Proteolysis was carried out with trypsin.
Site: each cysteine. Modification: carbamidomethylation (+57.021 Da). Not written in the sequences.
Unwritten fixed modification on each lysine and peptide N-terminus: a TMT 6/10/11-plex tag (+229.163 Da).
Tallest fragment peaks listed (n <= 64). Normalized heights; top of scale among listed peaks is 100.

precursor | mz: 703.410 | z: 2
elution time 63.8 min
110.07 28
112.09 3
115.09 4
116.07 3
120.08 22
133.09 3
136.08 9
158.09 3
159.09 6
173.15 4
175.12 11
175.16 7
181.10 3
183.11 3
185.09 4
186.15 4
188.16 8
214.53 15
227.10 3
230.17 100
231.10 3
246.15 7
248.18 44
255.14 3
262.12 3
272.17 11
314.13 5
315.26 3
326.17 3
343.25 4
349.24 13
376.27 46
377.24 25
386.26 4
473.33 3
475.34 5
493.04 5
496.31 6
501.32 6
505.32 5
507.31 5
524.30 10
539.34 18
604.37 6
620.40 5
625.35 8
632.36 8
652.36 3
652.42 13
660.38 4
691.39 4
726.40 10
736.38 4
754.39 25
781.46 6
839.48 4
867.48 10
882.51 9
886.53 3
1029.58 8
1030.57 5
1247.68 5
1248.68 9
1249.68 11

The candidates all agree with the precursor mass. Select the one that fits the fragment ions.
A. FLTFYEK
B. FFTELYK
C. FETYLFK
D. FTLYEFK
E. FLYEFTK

Answer: B

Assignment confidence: 99%
Peak identities: 376.27 (y1 +K), 539.34 (y2 +Y), 652.42 (y3 +L), 781.46 (y4 +E), 882.51 (y5 +T), 1029.58 (y6 +F), 377.24 (b1 +F), 524.30 (b2 +F), 625.35 (b3 +T), 754.39 (b4 +E), 867.48 (b5 +L), 736.38 (b4-H2O), 349.24 (a1), 496.31 (a2), 726.40 (a4), 839.48 (a5), 120.08 (imm(F)), 136.08 (imm(Y)), 230.17 (whole tag)